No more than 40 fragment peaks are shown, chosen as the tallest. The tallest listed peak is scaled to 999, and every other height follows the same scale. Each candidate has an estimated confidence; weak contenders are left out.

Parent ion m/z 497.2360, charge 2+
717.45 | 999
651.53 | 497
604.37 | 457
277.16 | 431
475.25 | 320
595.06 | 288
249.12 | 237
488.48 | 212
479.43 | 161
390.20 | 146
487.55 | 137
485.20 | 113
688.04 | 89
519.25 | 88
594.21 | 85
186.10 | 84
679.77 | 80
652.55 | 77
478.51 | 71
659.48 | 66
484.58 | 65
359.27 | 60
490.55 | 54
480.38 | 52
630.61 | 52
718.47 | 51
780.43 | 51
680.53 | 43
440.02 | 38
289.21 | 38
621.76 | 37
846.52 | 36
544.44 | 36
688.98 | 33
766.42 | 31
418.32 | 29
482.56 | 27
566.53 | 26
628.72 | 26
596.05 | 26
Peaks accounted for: {"249.12": "a2", "277.16": "b2", "289.21": "y2", "359.27": "y6++", "390.20": "b3", "418.32": "y3", "475.25": "y4", "488.48": "precursor-H2O++", "519.25": "b4", "604.37": "y5", "717.45": "y6", "718.47": "y6 13C", "846.52": "y7"}
Suggested sequence: FEIEGENR
Chance of being right: 99%
Modifications: none; Formula: C42H64N12O16; Calculated monoisotopic mass: 992.4563 Da; Error: +1.1 ppm; Share of listed intensity explained: 57%; Backbone bonds with an ion: 6 of 7; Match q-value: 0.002; Source protein: DNA-directed RNA polymerase subunit beta (rpoB, A0A1M5ZRY5); Location: 1229-1236

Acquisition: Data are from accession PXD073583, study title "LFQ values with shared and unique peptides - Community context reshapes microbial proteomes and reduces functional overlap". Recorded for this sample: medium: YCFA medium. Protease for the digest: trypsin. Fragmented using CID. MS2 resolution: low (0.5 m/z tolerance).